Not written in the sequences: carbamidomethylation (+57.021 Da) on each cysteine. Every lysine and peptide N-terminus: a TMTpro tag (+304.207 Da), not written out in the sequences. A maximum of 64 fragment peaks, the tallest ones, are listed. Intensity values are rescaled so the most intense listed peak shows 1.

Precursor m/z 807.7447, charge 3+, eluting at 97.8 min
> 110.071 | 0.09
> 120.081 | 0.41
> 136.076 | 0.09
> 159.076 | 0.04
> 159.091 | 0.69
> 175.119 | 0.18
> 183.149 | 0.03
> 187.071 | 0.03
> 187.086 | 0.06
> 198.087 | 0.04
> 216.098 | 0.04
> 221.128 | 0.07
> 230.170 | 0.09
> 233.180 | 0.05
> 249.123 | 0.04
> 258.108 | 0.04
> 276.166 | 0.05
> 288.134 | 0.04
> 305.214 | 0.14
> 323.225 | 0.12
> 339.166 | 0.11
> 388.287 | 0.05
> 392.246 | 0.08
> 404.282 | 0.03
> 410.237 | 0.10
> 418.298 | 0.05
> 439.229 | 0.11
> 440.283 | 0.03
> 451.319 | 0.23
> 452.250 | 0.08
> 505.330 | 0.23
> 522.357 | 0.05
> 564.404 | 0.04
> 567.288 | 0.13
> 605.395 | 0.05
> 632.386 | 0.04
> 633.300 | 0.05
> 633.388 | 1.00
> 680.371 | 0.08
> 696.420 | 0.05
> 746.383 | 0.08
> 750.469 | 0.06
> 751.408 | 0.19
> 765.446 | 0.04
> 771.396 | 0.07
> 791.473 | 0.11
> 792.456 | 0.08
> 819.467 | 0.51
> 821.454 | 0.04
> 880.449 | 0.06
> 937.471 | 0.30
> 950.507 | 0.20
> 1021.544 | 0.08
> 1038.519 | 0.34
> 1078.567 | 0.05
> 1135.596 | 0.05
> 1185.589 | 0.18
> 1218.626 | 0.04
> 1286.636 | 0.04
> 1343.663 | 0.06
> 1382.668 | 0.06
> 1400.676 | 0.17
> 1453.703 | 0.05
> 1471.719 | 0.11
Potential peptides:
#1 SLQWMAGGTFTGEALQYTR (prob. 0.99)
Modifications: only the fixed ones
Chemical formula: C102[13C]7H166N26[15N]2O32S
Precursor mass error: +0.1 ppm
Share of listed intensity explained: 78%
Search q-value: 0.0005
From protein: Collagen alpha-1(VI) chain (COL6A1, P12109)
Location: 693-711
Stretches of unproven order: none
Explained peaks:
> 110.071 | 0.09 [?]
> 120.081 | 0.41 [imm F]
> 136.076 | 0.09 [imm Y]
> 159.076 | 0.04 [internal GT]
> 159.091 | 0.69 [imm W]
> 175.119 | 0.18 [y1]
> 183.149 | 0.03 [?]
> 187.071 | 0.03 [internal GE]
> 187.086 | 0.06 [?]
> 198.087 | 0.04 [internal GGT-H2O]
> 216.098 | 0.04 [internal GGT]
> 221.128 | 0.07 [internal TF-CO]
> 230.170 | 0.09 [?]
> 233.180 | 0.05 [?]
> 249.123 | 0.04 [internal TF]
> 258.108 | 0.04 [internal GEA]
> 276.166 | 0.05 [y2]
> 288.134 | 0.04 [?]
> 305.214 | 0.14 [intact tag]
> 323.225 | 0.12 [?]
> 339.166 | 0.11 [?]
> 388.287 | 0.05 [?]
> 392.246 | 0.08 [b1]
> 404.282 | 0.03 [?]
> 410.237 | 0.10 [?]
> 418.298 | 0.05 [?]
> 439.229 | 0.11 [y3]
> 440.283 | 0.03 [?]
> 451.319 | 0.23 [?]
> 452.250 | 0.08 [?]
> 505.330 | 0.23 [b2]
> 522.357 | 0.05 [?]
> 564.404 | 0.04 [?]
> 567.288 | 0.13 [y4]
> 605.395 | 0.05 [a3]
> 632.386 | 0.04 [?]
> 633.300 | 0.05 [?]
> 633.388 | 1.00 [b3]
> 680.371 | 0.08 [y5]
> 696.420 | 0.05 [?]
> 746.383 | 0.08 [?]
> 750.469 | 0.06 [?]
> 751.408 | 0.19 [y6]
> 765.446 | 0.04 [?]
> 771.396 | 0.07 [?]
> 791.473 | 0.11 [a4]
> 792.456 | 0.08 [?]
> 819.467 | 0.51 [b4]
> 821.454 | 0.04 [?]
> 880.449 | 0.06 [y7]
> 937.471 | 0.30 [y8]
> 950.507 | 0.20 [b5]
> 1021.544 | 0.08 [b6]
> 1038.519 | 0.34 [y9]
> 1078.567 | 0.05 [b7]
> 1135.596 | 0.05 [b8]
> 1185.589 | 0.18 [y10]
> 1218.626 | 0.04 [b9-H2O]
> 1286.636 | 0.04 [y11]
> 1343.663 | 0.06 [y12]
> 1382.668 | 0.06 [y13-H2O]
> 1400.676 | 0.17 [y13]
> 1453.703 | 0.05 [y14-H2O]
> 1471.719 | 0.11 [y14]

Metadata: The sample under study is from Homo sapiens. Proteins were digested with trypsin. Fragmentation: HCD; instrument: Orbitrap Exploris 480.